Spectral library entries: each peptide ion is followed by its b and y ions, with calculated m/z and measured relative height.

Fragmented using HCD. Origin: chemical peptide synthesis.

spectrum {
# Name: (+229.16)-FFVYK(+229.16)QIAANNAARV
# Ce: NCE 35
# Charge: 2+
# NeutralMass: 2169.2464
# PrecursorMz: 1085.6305
           M/Z    abundance %     Annotation
        274.19            4.0             y2
        345.22            8.0             y3
        377.24           78.0             b1
        416.26           12.0             y4
        524.31          100.0             b2
        530.30           12.0             y5
        623.38           62.0             b3
        644.35           12.0             y6
        692.92           20.0           b7^2
        715.38           16.0             y7
        728.44           14.0           b8^2
        763.96           10.0           b9^2
        774.45           17.0          y12^2
        786.44           62.0             b4
        820.98            8.0          b10^2
        823.98            6.0          y13^2
        878.00           15.0          b11^2
        897.51            9.0          y14^2
        899.51           21.0             y9
        913.52           11.0          b12^2
        949.04            7.0          b13^2
       1027.56           52.0            y10
       1143.70           16.0             b5
       1271.76           17.0             b6
       1384.82           27.0            y11
       1455.88            6.0             b8
       1547.89           19.0            y12
       1646.95            7.0            y13
       1794.02            7.0            y14
}

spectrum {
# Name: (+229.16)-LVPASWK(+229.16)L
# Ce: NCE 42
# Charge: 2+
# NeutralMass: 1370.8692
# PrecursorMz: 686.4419
           M/Z    abundance %     Annotation
        132.10            2.0             y1
        343.25          100.0             b1
        442.32           52.0             b2
        489.36           19.0             y2
        610.41            7.0             b4
        675.44           11.0             y3
        697.44            5.0             b5
        762.47           13.0             y4
        833.51            6.0             y5
        883.52            2.0             b6
        930.56           48.0             y6
       1029.63            8.0             y7
}

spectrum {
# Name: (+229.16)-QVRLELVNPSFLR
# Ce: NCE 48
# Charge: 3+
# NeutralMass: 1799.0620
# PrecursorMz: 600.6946
           M/Z    abundance %     Annotation
        120.08           75.0     immonium F
        175.12          100.0             y1
        288.20           14.0             y2
        307.20           27.0           b3^2
        310.18            3.0           y5^2
        358.23           60.0             b1
        363.74            4.0           b4^2
        428.27           75.0           b5^2
        435.27           11.0             y3
        457.30           32.0             b2
        484.81           41.0           b6^2
        522.30           19.0             y4
        534.34           37.0           b7^2
        613.40            4.0             b3
        619.36           43.0             y5
        639.89            8.0           b9^2
        683.41            4.0          b10^2
        733.40           23.0             y6
        813.48            4.0          b12^2
        832.47           13.0             y7
        855.52           10.0             b5
        945.55            9.0             y8
        968.61            7.0             b6
       1067.68            3.0             b7
       1074.59            5.0             y9
       1181.72            7.0             b8
       1187.68            5.0            y10
}

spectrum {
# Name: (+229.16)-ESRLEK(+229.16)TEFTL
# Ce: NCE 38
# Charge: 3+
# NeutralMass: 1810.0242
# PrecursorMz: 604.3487
           M/Z    abundance %     Annotation
        132.10           45.5             y1
        233.15          100.0             y2
        301.68           66.7           b3^2
        358.22            9.1           b4^2
        359.21           75.8             b1
        380.22            9.1             y3
        422.74           48.5           b5^2
        446.24           12.1             b2
        484.29            6.1           y6^2
        601.37            9.1           b6^2
        602.35            9.1             b3
        683.40            6.1           y9^2
        715.43            3.0             b4
        716.41           48.5           b8^2
        726.92           90.9          y10^2
        789.95           21.2           b9^2
        840.47            9.1          b10^2
        844.47           12.1             b5
        967.57           15.1             y6
       1096.61            6.1             y7
       1209.69            9.1             y8
}

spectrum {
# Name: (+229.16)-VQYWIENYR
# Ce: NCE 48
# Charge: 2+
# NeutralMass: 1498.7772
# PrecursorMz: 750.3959
           M/Z    abundance %     Annotation
        175.12           58.0             y1
        329.24           66.0             b1
        338.18           13.0             y2
        452.23           19.0             y3
        457.30          100.0             b2
        581.27            5.0             y4
        620.36           50.0             b3
        694.35            5.0             y5
        806.44           12.0             b4
        880.43            2.0             y6
        919.52            1.0             b5
}

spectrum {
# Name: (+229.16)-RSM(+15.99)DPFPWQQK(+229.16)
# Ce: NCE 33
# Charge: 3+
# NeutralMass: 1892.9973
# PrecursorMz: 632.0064
           M/Z    abundance %     Annotation
        316.70            2.0           y3^2
        368.19          100.0           b4^2
        376.28           19.0             y1
        386.27            1.0             b1
        409.74            3.0           y4^2
        416.71            4.0           b5^2
        458.27           40.0           y5^2
        490.25           21.0           b6^2
        504.33           28.0             y2
        531.80            1.0           y6^2
        538.77           11.0           b7^2
        580.33            3.0           y7^2
        620.34            1.0             b3
        695.84            5.0           b9^2
        735.37            8.0             b4
        818.47           11.0             y4
        915.52           30.0             y5
        979.49            9.0             b6
       1159.65           22.0             y7
}

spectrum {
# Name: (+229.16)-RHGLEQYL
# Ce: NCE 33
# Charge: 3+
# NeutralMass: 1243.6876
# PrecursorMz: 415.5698
           M/Z    abundance %     Annotation
        132.10           20.0             y1
        290.68            3.0           b3^2
        295.17            4.0             y2
        347.22           10.0           b4^2
        386.27            2.0             b1
        411.74           59.0           b5^2
        475.77          100.0           b6^2
        557.30            7.0           b7^2
        822.48            6.0             b5
        950.54            5.0             b6
}

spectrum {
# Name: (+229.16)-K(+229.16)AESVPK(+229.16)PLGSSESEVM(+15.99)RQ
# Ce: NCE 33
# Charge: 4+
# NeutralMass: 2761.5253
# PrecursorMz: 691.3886
           M/Z    abundance %     Annotation
        147.08           23.0             y1
        294.22           21.0           b1^2
        303.18            6.0             y2
        329.74           14.0           b2^2
        394.26           56.0           b3^2
        437.77           53.0           b4^2
        476.64           83.0           b7^3
        487.31          100.0           b5^2
        535.83            5.0           b6^2
        546.69           67.0           b9^3
        549.28           16.0             y4
        565.70           22.0          b10^3
        587.43            5.0             b1
        594.71           15.0          b11^3
        623.72           19.0          b12^3
        666.73           75.0          b13^3
        668.31            8.0          y12^2
        695.74           27.0          b14^3
        714.46           27.0           b7^2
        738.76           98.0          b15^3
        765.36           13.0             y6
        771.78           38.0          b16^3
        820.79            7.0          b17^3
        874.54           10.0             b4
        895.47           35.0          y14^2
        973.61           20.0             b5
       1125.48           12.0            y10
       1335.62            7.0            y12
}

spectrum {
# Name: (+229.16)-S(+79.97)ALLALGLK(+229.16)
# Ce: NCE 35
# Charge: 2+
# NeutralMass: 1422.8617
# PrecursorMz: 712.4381
           M/Z    abundance %     Annotation
        376.28           62.0             y1
        397.17           46.0             b1
        468.21            8.0             b2
        489.36           22.0             y2
        546.38          100.0             y3
        581.29           47.0             b3
        659.47           63.0             y4
        694.37           44.0             b4
        730.50           88.0             y5
        765.41           30.0             b5
        843.59           51.0             y6
        878.49           17.0             b6
        935.52            7.0             b7
        956.67           21.0             y7
       1027.71           29.0             y8
       1048.60            4.0             b8
}

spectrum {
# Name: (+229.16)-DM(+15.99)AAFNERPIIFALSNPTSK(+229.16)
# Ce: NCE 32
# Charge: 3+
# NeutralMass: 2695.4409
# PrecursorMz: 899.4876
           M/Z    abundance %     Annotation
        345.20           28.6             b1
        376.28           42.8             y1
        463.31           14.3             y2
        590.78           28.6           b8^2
        661.41          100.0             y4
        775.45           28.6             y5
        837.00           28.6          y13^2
        861.45           14.3          b13^2
        862.48           42.8             y6
        917.99           14.3          b14^2
        961.51           28.6          b15^2
        975.57           14.3             y7
       1018.53           28.6          b16^2
       1067.60           14.3          y17^2
       1103.12           14.3          y18^2
       1176.63           14.3          y19^2
       1516.89           14.3            y12
}

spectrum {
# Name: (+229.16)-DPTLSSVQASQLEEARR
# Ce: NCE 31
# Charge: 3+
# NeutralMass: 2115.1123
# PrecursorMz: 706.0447
           M/Z    abundance %     Annotation
        175.12           33.3             y1
        201.63           16.7           y3^2
        266.15           16.7           y4^2
        345.20           50.0             b1
        830.45           16.7             b6
        886.47          100.0          y16^2
        971.51           33.3          b16^2
}